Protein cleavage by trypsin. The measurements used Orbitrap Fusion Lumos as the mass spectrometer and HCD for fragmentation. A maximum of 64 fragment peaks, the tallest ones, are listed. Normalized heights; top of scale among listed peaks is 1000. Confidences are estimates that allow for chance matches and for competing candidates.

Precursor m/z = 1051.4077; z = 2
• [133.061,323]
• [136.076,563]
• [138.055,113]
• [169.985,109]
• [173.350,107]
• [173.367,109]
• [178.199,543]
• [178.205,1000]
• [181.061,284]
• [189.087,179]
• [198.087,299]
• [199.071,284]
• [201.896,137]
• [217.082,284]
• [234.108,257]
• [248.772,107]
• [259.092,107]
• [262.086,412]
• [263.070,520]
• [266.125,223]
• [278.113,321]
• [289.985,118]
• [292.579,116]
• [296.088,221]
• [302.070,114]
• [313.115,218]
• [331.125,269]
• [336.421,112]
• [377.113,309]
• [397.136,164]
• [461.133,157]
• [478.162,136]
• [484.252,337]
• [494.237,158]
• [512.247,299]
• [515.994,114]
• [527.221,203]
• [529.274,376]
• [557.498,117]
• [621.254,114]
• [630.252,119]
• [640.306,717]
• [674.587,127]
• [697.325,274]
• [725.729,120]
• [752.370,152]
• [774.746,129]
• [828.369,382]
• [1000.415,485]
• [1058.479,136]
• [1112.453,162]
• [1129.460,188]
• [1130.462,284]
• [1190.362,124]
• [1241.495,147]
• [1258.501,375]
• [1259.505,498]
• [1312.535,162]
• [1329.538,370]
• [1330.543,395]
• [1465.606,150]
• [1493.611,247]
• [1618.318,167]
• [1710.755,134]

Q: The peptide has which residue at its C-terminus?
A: That is asparagine (N).

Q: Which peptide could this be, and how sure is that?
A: {"LSSSHQGMGDEEAYNM[Oxidation]DTN": "99%"}

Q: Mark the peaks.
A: 133.061 y1+, 234.108 y2+, 512.247 b5+, 640.306 b6+, 697.325 b7+, 828.369 b8+, 1000.415 b10+, 1129.460 b11+, 1258.501 b12+, 1329.538 b13+, 217.082 y2-NH3+, 331.125 y3-H2O+, 478.162 y4-H2O+, 494.237 b5-H2O+, 484.252 a5+, 377.113 int(NM[Oxidation]D), 136.076 immonium Y, 1259.505 b12+ 13C, 1330.543 b13+ 13C

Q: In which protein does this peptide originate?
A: Ubiquitin carboxyl-terminal hydrolase 4 (Usp4, P35123), residues 944 to 962.

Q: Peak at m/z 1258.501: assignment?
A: m/z 1258.501 is assigned as b12+, that is, the first 12 residues (LSSSHQGMGDEE), charge 1+.

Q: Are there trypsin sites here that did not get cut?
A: Zero.